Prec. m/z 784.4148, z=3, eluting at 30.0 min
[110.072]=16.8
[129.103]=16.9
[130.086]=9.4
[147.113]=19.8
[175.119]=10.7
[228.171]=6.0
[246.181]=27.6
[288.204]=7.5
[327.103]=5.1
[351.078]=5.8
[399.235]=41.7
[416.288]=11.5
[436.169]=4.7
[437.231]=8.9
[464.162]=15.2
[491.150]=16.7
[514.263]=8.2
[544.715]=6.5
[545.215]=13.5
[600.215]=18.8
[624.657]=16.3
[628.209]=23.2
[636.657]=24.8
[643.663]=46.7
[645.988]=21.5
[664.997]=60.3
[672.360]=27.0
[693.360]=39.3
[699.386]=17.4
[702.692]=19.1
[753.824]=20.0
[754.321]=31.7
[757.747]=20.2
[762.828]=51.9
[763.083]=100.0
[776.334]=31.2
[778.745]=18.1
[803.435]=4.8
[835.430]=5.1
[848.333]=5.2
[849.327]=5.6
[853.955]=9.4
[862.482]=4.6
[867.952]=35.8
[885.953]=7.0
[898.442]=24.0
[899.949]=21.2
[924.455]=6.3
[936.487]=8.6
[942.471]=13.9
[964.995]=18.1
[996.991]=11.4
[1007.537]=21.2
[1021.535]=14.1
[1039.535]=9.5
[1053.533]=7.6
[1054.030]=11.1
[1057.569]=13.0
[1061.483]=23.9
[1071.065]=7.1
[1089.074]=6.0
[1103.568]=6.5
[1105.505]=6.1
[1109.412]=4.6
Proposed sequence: AEEHRGLLSIRYPM(ox)EHGIVK (90%)
Modified residues: oxidation on M14
Chemical formula: C103H167N31O30S
Calculated monoisotopic mass: 2350.2216 Da
Error: +0.4 ppm
Explained intensity: 25%
Backbone bonds with an ion: 6 of 19
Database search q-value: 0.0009
Taxon: Homo sapiens
Neutral mass: 2350.223 Da
Order not fixed by the main ion series: A1-M14
Marked peaks: 110.072 imm. H, 129.103 y1-H2O, 130.086 y1-NH3, 147.113 y1, 228.171 y2-H2O, 246.181 y2, 416.288 y4, 763.083 precursor-CH4SO+++, 778.745 precursor-NH3+++, 835.430 b14++, 862.482 y8-CH4SO, 899.949 b15++, 996.991 b17++, 1053.533 b18++, 1054.030 b18++ M+1

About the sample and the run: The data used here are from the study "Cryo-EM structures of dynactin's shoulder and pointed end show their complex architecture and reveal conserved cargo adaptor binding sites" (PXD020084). Species sampled: Homo sapiens. Sample details: run type: fraction series; material: purified dynactin complex from brain; treatment: BS3 crosslinking; dose: 1.5 mM BS3; time: 2 hours crosslinking at 4 °C; extract: strong cation exchange crosslink enrichment; fraction: SCX fractions 24-27. Proteins were digested with trypsin. For these measurements the instrument was Orbitrap Fusion Lumos.